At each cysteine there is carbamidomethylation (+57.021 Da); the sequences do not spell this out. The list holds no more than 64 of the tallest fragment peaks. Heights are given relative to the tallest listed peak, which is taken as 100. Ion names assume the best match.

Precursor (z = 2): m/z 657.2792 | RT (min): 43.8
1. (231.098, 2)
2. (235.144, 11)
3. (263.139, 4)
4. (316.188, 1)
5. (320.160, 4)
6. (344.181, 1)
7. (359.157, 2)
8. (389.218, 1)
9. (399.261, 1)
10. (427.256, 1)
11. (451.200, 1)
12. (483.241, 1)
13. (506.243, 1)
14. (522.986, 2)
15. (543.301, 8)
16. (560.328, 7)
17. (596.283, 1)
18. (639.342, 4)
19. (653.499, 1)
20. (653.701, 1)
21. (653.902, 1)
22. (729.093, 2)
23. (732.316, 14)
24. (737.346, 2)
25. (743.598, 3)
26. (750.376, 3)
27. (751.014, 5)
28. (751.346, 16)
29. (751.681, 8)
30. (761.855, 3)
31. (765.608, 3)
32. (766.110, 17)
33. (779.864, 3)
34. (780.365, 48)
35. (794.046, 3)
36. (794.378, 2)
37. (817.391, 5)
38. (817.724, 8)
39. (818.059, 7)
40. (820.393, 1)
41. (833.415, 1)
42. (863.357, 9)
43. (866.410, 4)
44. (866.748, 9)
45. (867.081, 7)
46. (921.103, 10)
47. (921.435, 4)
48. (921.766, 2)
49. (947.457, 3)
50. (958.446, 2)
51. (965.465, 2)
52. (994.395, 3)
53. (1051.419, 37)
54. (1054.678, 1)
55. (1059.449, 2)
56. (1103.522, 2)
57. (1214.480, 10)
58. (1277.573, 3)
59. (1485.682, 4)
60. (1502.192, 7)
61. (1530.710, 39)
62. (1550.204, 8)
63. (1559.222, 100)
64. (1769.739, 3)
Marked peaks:
235.144 → a2
263.139 → b2
320.160 → b3
451.200 → b4
732.316 → y6
817.391 → b7-H2O
863.357 → y7
994.395 → y8
1051.419 → y9
1214.480 → y10
ID: VYGMMPRDETD [99%]
PTMs: none | Theoretical neutral mass: 1312.5428 Da | Precursor error: +0.8 ppm | Bonds covered: 5 of 10 | From protein: Spectrin alpha chain, non-erythrocytic 1 (SPTAN1, Q13813) | Location: 1175-1185 | Taxon: Homo sapiens | Observed mass: 1312.544 Da | Order not fixed by the main ion series: P6-D11

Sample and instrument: The sample analysed here came from Homo sapiens. Sample conditions: strain: Fibro-iPSC; material: cells; treatment: untreated; extract: MHC class I immunoprecipitation (W6/32). Data were acquired on peptides that had not been treated with a protease. MS instrument: Q Exactive HF.